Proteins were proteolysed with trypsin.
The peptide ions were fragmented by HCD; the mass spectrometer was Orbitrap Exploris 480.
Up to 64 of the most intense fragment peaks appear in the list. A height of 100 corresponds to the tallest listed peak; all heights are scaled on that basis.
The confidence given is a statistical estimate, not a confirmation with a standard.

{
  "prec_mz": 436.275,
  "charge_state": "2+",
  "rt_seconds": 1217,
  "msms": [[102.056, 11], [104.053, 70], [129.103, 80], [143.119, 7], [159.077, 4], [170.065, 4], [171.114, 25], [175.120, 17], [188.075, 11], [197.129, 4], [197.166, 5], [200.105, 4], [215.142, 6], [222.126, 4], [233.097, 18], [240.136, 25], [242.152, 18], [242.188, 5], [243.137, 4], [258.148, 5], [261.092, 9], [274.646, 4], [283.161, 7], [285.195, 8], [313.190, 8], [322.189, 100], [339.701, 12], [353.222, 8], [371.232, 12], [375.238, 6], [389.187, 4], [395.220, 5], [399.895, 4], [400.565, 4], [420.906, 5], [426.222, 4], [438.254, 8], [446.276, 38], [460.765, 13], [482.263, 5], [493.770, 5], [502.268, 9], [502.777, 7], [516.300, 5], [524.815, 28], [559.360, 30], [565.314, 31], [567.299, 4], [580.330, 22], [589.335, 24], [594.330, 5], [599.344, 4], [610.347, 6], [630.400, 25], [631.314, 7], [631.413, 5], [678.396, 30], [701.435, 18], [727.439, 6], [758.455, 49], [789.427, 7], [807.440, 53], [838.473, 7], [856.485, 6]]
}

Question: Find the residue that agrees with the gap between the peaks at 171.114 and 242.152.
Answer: They sit 71.038 apart, and that matches alanine (A) (residue mass 71.037).

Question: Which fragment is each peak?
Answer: 175.120 y1 +R | 375.238 y3 +SL | 446.276 y4 +A | 559.360 y5 +I | 630.400 y6 +A | 701.435 y7 +A | 758.455 y8 +G | 171.114 b2 +LG | 242.152 b3 +A | 313.190 b4 +A | 143.119 a2 | 285.195 a4 | 200.105 int(GAA)

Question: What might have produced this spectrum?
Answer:
1. LGAAIASLR	very high
Likely co-fragmented peptide: MEKIELKDFR, 3+, precursor 436.91. Ions: 261.092 b2 | 322.189 y2 | 389.187 b3 | 565.314 y4 | 631.314 b5 | 678.396 y5 | 807.440 y6